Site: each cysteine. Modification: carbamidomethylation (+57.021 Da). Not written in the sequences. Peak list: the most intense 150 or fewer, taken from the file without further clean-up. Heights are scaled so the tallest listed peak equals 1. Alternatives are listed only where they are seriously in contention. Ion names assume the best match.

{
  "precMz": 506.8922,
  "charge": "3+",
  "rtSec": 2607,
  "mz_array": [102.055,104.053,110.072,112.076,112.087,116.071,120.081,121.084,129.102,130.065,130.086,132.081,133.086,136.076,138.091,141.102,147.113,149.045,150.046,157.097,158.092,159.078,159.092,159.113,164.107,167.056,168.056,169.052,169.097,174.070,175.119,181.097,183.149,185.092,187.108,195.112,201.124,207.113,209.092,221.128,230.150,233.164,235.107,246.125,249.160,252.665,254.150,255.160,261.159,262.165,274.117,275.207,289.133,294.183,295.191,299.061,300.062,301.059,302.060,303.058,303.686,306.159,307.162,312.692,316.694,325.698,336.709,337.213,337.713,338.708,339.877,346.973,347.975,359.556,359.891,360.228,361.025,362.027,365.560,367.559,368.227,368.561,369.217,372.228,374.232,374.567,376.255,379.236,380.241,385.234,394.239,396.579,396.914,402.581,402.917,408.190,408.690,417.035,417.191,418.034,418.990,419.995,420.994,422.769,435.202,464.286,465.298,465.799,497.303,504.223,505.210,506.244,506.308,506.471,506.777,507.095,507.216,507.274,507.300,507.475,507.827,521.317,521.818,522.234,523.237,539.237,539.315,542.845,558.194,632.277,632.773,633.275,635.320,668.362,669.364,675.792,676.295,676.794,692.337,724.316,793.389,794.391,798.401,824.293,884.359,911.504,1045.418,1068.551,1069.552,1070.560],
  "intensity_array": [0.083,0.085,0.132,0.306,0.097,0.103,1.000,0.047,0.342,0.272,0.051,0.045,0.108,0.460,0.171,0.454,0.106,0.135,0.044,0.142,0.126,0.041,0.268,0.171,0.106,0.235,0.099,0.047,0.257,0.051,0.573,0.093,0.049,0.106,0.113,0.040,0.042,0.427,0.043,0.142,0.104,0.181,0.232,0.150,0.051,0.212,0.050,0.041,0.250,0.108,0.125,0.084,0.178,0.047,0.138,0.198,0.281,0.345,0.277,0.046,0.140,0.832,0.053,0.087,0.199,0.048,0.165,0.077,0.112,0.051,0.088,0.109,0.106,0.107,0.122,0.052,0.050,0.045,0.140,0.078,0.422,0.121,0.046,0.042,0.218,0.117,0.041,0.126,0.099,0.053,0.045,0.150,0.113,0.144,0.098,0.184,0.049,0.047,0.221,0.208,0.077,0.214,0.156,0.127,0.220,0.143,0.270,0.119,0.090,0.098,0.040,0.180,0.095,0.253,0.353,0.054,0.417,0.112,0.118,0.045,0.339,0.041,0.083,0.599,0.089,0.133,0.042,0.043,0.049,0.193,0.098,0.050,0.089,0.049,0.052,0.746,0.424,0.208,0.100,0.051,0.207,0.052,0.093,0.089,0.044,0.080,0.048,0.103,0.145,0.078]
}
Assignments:
* 175.119 = y1 +R
* 306.159 = y2 +M
* 435.202 = y3 +E
* 522.234 = y4 +S
* 635.320 = y5 +L
* 692.337 = y6 +G
* 793.389 = y7 +T
* 539.237 = y9(2+) +FD[+21.9819]
* 632.277 = y10(2+) +W
* 675.792 = y11(2+) +S
* 724.316 = y12(2+) +P
* 169.097 = b2 +AP
* 884.359 = b8
* 158.092 = y1-17
* 289.133 = y2-17
* 417.191 = y3-18
* 504.223 = y4-18
* 505.210 = y4-17
* 141.102 = a2
* 558.194 = int(SWFD[+21.9819])
* 102.055 = immonium E
* 104.053 = immonium M
* 112.087 = immonium R-17
* 120.081 = immonium F
* 159.092 = immonium W
* 121.084 = immonium F iso1
* 307.162 = y2 iso1
* 523.237 = y4 iso1
* 632.773 = y10(2+) iso1
* 633.275 = y10(2+) iso2
* 676.295 = y11(2+) iso1
* 676.794 = y11(2+) iso2
* 794.391 = y7 iso1
Putative peptide: APSWFDTGLSEMR + a sodium ion in place of a proton (+21.982 Da) (site open)
Probability correct: 90%
Source protein: Alpha-crystallin B chain (CRYAB, P02511)
Residues: 57-69

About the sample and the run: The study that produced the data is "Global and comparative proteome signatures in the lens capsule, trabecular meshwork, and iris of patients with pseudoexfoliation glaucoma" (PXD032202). The sample was taken from Homo sapiens. Experimental condition: clinical group: pseudoexfoliation glaucoma. The protease used was trypsin. Acquisition details: instrument Q Exactive, fragmentation HCD.